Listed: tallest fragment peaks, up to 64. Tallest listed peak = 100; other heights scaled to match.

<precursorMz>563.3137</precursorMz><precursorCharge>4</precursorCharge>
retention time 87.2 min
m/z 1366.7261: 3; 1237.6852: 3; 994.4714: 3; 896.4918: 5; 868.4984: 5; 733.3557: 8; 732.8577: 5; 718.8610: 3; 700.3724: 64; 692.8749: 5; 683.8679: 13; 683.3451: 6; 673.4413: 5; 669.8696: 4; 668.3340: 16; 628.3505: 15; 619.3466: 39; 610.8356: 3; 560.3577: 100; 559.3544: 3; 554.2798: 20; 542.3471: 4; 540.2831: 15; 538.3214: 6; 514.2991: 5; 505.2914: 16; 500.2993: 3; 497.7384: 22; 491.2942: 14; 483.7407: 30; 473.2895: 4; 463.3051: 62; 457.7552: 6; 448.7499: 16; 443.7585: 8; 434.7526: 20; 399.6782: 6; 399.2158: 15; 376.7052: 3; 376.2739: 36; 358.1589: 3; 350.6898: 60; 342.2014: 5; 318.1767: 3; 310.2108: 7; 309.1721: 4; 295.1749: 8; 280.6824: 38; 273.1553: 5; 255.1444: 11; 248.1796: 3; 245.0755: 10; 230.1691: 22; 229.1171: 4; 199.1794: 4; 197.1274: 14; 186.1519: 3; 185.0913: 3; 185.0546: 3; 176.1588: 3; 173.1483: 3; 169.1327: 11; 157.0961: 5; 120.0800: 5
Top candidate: (tmt)-RC(cam)AT(ph)PVIIDEILPSK(tmt), probability 99%
Mods: a TMT 6/10/11-plex tag on the N-terminus, carbamidomethylation on C2, phosphorylation on T4 and a TMT 6/10/11-plex tag on K15 | Formula: C91[13C]8H171N22[15N]2O30PS | Bonds covered: 10 of 14 | Observed mass: 2249.226 Da
Ion assignments:
  157.0961 int(PS-CO)
  169.1327 int(PV-CO)
  185.0913 int(PS)
  197.1274 int(PV)
  229.1171 int(ID)
  230.1691 cleaved tag
  245.0755 int(DE)
  280.6824 y3++
  309.1721 b3++
  310.2108 int(PVI)
  342.2014 int(IID)
  350.6898 b4-H3PO4++
  358.1589 int(IDE)
  376.2739 y1
  399.2158 b5-H3PO4++
  399.6782 b4++
  448.7499 b6-H3PO4++
  463.3051 y2
  497.7384 b6++
  505.2914 b7-H3PO4++
  538.3214 int(PVIID)
  542.3471 y3-H2O
  554.2798 b7++
  560.3577 y3
  619.3466 b9-H3PO4++
  668.3340 b9++
  673.4413 y4
  683.8679 b10-H3PO4++
  700.3724 b4-H3PO4
  732.8577 b10++
  733.3557 b10++ isotope
  896.4918 b6-H3PO4
  994.4714 b6
  1237.6852 b9-H3PO4
  1366.7261 b10-H3PO4

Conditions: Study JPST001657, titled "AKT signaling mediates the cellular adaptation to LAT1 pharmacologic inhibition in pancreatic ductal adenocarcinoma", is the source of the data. Source species: Homo sapiens. Protein digestion was performed with trypsin. MS instrument: Q Exactive.